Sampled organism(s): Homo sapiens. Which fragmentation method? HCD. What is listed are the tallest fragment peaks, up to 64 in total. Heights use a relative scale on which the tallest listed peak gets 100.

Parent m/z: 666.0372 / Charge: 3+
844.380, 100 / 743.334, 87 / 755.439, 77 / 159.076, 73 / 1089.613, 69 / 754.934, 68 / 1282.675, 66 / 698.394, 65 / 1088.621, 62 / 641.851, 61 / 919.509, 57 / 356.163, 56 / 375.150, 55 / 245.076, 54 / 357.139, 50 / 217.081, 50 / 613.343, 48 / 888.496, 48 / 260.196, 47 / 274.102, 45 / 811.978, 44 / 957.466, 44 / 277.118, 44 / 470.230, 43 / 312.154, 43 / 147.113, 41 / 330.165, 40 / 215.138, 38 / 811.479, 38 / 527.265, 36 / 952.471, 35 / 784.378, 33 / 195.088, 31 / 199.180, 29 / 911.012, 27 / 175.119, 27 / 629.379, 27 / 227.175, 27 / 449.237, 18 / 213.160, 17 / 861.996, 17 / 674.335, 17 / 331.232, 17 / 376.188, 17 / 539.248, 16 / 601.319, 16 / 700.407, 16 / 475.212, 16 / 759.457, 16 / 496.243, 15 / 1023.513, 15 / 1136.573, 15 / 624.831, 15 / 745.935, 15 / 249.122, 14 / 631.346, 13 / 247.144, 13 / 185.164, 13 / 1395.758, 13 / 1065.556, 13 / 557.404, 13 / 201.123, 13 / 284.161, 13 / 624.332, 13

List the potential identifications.
1. SADTILIGHSLESDLLALK (0.99)

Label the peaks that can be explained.
y1 = 147.113; b2 = 159.076; int(GH) = 195.088; int(IL-CO) = 199.180; int(SL) = 201.123; int(TI) = 215.138; int(DT) = 217.081; int(IL) = 227.175; y2 = 260.196; b3 = 274.102; int(DTI-H2O) = 312.154; int(DTI) = 330.165; y3 = 331.232; b4-H2O = 357.139; b4 = 375.150; b5-H2O = 470.230; y5 = 557.404; b6 = 601.319; y11^2+ = 613.343; y12^2+ = 641.851; y13^2+ = 698.394; y14-H2O^2+ = 745.935; y14^2+ = 754.934; y14^2+ M+1 = 755.439; y7 = 759.457; y15^2+ = 811.479; y15^2+ M+1 = 811.978; y16^2+ = 861.996; y8 = 888.496; y17-NH3^2+ = 911.012; y17^2+ = 919.509; y10 = 1088.621; y12 = 1282.675; y13 = 1395.758